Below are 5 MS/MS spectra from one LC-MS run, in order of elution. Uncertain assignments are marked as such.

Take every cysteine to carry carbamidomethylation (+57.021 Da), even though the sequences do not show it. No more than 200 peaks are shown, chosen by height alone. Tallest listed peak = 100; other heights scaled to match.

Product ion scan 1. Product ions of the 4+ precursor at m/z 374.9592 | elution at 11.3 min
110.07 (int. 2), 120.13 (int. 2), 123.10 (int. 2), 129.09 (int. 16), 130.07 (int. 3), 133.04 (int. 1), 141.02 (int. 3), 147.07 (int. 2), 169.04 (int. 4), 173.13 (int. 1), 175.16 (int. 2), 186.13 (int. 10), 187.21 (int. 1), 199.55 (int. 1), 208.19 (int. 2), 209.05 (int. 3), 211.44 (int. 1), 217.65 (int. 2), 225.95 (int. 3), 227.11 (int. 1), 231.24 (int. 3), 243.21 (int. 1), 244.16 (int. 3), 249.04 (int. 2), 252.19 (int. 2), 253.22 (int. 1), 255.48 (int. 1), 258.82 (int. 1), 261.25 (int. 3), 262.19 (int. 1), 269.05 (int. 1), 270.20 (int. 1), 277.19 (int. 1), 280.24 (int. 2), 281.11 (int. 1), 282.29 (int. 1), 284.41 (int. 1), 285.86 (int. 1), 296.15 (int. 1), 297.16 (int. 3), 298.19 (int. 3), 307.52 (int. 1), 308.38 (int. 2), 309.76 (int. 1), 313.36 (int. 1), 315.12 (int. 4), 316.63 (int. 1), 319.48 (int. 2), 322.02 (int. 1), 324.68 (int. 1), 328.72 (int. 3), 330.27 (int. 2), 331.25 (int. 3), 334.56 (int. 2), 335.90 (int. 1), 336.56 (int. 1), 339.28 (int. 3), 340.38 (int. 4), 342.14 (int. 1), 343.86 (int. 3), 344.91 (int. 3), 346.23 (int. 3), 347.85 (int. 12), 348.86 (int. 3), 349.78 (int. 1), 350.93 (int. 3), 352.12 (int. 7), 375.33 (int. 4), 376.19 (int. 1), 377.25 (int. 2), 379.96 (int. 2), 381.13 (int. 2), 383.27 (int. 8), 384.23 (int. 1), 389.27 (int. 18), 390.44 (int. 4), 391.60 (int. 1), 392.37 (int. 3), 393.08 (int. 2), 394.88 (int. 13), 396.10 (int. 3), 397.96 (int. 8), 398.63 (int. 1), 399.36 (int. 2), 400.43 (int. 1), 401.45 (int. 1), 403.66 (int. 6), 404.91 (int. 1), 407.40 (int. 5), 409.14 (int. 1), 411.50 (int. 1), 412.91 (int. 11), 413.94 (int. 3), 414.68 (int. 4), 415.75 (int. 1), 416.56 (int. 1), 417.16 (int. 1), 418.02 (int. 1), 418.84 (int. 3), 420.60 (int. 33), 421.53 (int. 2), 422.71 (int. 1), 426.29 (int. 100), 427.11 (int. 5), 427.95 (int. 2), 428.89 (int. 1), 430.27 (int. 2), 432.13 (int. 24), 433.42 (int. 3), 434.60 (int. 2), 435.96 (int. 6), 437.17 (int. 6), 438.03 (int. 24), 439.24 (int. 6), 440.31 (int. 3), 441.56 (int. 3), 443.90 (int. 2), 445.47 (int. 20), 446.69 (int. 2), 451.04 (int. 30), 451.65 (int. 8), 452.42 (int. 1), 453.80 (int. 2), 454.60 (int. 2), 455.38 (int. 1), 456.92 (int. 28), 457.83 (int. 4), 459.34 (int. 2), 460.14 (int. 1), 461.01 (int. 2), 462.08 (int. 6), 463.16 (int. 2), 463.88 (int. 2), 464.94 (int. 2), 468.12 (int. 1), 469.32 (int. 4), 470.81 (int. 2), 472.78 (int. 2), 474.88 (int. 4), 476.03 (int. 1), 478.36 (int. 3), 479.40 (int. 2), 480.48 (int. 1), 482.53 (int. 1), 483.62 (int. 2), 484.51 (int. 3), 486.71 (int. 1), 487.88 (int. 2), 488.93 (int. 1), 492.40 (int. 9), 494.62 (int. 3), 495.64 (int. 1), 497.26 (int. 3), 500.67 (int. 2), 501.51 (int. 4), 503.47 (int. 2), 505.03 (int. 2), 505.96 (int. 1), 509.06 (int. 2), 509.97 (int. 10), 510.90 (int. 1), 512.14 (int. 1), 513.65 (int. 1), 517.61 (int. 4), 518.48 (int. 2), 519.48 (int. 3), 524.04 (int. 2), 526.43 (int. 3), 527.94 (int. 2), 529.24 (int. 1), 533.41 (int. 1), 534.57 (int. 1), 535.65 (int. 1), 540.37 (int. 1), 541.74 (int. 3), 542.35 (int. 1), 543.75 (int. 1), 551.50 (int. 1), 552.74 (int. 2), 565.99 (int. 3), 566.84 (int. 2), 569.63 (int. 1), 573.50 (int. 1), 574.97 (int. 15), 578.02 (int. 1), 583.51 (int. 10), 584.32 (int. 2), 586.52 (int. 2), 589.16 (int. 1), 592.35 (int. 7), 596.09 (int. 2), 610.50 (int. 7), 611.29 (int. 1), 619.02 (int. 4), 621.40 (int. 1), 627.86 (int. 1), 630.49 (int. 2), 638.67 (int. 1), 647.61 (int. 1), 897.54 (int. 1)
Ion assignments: none
Candidate: unknown
Measured neutral mass: 1495.808 Da

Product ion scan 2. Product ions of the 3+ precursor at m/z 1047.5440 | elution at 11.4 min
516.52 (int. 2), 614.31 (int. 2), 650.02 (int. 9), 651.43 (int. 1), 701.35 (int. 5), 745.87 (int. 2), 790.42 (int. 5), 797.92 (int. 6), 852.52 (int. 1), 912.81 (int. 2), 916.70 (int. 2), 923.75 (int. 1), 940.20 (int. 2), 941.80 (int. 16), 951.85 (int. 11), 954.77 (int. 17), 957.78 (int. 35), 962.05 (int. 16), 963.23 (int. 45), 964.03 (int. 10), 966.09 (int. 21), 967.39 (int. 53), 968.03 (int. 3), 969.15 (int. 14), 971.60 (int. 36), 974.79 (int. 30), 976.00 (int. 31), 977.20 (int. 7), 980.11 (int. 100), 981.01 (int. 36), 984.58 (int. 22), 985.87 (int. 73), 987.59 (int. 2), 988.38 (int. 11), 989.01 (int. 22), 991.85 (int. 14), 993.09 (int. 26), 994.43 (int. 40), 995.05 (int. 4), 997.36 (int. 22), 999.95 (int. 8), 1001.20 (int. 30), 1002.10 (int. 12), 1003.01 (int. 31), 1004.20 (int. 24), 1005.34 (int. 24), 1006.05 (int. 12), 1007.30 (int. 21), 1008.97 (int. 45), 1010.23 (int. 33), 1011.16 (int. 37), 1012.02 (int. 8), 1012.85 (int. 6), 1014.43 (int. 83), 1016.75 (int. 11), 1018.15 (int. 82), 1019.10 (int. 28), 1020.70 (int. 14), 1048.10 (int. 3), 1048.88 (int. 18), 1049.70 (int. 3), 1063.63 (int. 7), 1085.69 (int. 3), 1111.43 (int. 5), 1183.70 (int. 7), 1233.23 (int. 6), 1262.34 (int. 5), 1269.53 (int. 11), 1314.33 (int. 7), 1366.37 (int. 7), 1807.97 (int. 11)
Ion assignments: none
Candidate: not identified
Measured neutral mass: 3139.610 Da

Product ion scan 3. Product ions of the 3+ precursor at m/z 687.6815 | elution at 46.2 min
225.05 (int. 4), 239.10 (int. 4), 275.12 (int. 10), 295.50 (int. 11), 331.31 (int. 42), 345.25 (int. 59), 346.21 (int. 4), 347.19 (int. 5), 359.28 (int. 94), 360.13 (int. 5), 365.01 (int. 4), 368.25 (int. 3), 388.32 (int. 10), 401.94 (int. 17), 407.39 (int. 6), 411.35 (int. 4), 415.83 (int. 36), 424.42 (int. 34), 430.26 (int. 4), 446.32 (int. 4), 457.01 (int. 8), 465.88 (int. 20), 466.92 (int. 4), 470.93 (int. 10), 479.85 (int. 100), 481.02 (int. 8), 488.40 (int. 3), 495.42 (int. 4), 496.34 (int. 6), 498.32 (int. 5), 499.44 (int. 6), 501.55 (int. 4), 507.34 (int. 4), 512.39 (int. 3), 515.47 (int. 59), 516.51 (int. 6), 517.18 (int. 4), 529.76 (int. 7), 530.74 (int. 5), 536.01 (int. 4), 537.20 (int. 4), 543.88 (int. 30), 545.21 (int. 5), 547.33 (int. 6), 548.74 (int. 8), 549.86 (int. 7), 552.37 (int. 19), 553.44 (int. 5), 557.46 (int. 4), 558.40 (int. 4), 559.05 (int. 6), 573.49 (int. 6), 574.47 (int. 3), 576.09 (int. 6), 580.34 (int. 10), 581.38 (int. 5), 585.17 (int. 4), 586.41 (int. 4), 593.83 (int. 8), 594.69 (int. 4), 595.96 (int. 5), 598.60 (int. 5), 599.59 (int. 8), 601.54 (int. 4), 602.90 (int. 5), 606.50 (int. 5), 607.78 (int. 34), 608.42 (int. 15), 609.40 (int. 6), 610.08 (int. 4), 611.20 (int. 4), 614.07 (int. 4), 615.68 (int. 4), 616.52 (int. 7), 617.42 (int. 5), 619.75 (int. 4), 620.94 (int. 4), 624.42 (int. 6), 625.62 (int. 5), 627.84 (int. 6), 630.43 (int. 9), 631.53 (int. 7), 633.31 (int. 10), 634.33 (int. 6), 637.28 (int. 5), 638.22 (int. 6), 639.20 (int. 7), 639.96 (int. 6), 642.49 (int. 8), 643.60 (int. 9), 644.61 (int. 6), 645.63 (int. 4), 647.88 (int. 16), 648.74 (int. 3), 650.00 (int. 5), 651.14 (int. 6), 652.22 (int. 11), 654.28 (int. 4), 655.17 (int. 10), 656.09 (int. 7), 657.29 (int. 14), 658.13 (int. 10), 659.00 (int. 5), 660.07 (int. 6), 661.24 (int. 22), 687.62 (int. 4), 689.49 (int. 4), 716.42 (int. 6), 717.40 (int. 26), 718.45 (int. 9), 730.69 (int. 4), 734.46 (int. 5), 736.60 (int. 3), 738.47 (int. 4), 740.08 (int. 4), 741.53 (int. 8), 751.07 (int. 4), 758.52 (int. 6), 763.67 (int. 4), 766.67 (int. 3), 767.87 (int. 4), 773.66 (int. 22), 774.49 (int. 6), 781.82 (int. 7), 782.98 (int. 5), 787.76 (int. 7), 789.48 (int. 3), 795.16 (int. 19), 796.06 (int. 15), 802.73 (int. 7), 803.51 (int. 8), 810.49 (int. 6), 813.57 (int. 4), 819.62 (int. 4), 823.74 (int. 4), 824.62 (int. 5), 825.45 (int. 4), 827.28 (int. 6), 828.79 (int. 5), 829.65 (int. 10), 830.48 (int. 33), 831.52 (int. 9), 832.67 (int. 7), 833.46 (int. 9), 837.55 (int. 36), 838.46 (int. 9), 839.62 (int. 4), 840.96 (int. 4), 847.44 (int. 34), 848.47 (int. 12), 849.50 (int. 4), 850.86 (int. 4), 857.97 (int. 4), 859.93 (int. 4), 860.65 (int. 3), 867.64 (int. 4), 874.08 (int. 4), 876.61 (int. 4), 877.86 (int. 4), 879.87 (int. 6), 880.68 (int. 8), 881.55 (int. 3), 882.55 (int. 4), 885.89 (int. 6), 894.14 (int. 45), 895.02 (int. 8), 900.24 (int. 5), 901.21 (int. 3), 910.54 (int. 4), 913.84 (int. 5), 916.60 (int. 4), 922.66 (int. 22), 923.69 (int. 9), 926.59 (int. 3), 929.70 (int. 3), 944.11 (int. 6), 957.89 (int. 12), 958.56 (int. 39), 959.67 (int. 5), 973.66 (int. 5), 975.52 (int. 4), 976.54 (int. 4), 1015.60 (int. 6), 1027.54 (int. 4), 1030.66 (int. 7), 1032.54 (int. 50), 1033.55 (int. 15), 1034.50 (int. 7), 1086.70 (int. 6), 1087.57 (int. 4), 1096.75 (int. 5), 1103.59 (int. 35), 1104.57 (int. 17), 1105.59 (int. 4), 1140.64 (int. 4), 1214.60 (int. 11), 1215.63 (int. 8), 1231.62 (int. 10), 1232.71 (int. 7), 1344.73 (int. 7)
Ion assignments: 331.31 [y3] | 359.28 [b3] | 360.13 [b3 13C] | 415.83 [b7++] | 573.49 [y5] | 607.78 [b10++] | 717.40 [b6] | 718.45 [b6 13C] | 795.16 [y13++] | 830.48 [b7] | 831.52 [b7 13C] | 922.66 [b15++] | 957.89 [b16++] | 1231.62 [y10] | 1232.71 [y10 13C] | 1344.73 [y11]
Candidate: TKENDELNRICDELIAK [65%]; else something unlisted [35%]
Measured neutral mass: 2060.023 Da

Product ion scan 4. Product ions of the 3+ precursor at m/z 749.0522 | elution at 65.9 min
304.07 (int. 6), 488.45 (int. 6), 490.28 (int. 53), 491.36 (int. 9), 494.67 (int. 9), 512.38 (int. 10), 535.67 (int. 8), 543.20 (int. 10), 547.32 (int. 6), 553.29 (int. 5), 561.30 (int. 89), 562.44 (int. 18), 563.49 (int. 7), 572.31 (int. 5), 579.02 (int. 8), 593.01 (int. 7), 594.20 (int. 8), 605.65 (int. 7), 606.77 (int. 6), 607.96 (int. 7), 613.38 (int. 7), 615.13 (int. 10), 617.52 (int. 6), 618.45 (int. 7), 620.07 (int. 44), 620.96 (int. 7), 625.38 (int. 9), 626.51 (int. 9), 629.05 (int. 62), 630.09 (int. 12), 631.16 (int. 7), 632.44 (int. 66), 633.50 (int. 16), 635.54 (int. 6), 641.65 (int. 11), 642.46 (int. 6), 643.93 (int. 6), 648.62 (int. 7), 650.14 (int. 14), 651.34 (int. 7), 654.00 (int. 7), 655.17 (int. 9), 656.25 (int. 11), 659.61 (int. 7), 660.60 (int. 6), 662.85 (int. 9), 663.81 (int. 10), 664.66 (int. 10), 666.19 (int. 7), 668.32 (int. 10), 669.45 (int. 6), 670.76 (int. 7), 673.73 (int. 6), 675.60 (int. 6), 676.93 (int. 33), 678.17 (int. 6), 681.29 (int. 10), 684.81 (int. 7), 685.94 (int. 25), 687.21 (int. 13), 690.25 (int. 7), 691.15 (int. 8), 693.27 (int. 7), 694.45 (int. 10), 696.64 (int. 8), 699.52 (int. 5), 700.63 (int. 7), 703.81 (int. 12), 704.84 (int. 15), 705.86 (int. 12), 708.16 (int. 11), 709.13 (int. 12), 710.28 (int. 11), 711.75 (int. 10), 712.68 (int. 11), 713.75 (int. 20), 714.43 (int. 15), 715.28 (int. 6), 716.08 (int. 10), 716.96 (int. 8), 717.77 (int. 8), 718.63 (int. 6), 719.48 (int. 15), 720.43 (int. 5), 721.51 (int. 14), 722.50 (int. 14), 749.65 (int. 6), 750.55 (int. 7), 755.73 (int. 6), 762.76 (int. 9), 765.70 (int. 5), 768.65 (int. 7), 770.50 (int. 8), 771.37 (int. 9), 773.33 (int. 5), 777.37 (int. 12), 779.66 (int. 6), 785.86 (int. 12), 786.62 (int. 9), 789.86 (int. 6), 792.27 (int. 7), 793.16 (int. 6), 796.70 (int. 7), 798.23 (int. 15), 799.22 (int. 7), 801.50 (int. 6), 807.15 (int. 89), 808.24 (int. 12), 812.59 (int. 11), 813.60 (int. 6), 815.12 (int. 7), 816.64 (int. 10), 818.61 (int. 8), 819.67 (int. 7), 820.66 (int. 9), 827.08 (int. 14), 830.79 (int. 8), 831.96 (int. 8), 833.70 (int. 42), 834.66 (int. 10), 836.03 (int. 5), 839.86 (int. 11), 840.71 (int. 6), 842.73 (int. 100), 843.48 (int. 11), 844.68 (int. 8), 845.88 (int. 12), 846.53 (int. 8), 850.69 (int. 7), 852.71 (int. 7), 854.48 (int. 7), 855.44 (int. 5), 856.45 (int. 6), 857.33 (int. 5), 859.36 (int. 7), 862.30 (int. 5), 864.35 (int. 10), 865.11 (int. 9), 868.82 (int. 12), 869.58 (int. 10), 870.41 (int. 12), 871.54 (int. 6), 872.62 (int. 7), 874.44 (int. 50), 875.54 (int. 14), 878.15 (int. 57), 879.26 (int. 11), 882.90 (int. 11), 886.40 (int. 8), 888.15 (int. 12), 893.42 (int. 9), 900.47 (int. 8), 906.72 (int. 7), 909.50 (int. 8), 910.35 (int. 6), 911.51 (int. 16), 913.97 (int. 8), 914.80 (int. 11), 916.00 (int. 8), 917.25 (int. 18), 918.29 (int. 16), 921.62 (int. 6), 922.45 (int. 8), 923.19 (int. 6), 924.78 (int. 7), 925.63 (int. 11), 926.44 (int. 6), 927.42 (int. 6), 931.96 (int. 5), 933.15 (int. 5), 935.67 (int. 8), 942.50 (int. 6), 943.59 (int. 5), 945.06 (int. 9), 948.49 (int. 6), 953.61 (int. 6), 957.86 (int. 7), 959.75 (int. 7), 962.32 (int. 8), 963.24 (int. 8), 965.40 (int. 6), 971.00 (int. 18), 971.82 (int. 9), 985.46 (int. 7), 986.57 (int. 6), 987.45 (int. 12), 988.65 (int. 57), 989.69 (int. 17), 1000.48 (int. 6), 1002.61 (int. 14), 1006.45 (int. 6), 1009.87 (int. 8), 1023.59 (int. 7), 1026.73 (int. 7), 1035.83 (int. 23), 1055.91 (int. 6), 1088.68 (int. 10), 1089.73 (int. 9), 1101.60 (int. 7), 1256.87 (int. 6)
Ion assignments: none
Candidate: unidentified
Measured neutral mass: 2244.135 Da

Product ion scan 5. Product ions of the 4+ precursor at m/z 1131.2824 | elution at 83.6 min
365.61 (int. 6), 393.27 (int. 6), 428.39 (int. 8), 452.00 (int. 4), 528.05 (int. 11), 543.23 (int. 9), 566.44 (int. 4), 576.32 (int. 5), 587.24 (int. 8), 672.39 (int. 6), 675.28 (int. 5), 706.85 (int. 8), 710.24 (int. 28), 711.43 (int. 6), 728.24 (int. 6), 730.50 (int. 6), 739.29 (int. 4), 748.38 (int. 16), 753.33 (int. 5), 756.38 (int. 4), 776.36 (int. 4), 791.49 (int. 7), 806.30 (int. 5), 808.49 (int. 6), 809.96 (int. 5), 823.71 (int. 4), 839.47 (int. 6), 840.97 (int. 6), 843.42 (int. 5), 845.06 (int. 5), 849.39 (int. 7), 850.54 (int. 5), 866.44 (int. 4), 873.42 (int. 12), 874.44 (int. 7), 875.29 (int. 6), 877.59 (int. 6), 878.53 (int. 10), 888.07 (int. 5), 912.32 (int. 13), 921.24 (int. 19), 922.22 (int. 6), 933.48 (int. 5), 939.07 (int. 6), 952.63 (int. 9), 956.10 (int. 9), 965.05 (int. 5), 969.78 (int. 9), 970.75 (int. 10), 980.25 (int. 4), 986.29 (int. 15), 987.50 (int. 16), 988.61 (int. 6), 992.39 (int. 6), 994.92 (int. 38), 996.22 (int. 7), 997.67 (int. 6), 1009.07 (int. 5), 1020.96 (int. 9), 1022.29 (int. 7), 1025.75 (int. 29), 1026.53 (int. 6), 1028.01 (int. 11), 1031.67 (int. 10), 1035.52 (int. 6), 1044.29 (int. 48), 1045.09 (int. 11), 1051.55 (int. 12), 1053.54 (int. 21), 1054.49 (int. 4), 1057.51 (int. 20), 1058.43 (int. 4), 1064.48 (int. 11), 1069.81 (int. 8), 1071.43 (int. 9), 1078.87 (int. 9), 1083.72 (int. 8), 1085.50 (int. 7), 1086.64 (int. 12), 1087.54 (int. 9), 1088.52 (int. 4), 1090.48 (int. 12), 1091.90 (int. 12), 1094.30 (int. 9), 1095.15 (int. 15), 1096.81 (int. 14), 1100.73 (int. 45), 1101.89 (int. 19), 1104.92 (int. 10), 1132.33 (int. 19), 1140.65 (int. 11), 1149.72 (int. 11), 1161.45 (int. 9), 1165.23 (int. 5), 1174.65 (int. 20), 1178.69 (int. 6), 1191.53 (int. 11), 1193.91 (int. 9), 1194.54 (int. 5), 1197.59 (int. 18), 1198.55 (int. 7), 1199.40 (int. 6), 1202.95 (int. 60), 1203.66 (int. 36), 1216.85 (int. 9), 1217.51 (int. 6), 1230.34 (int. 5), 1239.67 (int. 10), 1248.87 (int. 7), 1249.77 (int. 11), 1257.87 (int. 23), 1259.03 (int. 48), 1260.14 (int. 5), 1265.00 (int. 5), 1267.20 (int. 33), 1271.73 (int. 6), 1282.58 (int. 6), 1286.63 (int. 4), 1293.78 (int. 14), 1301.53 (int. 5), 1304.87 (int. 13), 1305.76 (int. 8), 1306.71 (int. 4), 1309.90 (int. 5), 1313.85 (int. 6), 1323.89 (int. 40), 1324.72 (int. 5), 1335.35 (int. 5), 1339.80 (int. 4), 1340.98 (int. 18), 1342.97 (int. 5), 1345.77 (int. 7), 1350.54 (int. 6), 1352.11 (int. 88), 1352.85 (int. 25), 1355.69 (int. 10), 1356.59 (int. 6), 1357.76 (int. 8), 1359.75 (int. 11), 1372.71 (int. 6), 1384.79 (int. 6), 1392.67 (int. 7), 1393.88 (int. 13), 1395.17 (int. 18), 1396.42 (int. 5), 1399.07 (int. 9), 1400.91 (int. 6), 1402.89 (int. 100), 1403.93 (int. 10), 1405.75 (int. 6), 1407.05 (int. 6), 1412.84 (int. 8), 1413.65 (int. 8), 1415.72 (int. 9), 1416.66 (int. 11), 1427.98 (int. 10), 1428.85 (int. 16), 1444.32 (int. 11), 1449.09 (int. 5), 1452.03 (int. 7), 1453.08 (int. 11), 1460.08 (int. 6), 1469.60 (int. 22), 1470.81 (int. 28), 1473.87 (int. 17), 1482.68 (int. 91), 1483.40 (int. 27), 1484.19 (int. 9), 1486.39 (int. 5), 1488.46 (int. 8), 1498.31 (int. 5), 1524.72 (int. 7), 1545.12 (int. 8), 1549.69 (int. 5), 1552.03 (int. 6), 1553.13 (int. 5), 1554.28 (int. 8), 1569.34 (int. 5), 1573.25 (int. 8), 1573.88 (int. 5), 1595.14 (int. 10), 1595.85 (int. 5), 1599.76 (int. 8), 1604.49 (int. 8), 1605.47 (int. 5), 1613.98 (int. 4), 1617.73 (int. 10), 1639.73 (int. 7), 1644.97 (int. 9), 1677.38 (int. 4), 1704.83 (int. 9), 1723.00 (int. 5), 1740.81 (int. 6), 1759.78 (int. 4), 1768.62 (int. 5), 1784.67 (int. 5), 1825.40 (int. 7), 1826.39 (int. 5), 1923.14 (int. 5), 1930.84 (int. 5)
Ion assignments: none
Candidate: unknown
Measured neutral mass: 4521.100 Da

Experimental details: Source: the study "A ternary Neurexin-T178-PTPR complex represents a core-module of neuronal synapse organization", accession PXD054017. The study's record names Mus musculus and Rattus norvegicus. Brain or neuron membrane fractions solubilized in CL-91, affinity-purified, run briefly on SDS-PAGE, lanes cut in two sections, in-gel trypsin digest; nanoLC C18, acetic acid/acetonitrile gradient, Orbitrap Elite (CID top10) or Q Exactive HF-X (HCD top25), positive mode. Experimental condition: material: brain membrane fraction; treatment: affinity purification with anti-NRX1-3; method: Orbitrap Elite, CID top10. The peptides result from digestion with trypsin. Fragment m/z values are accurate only to about 0.5.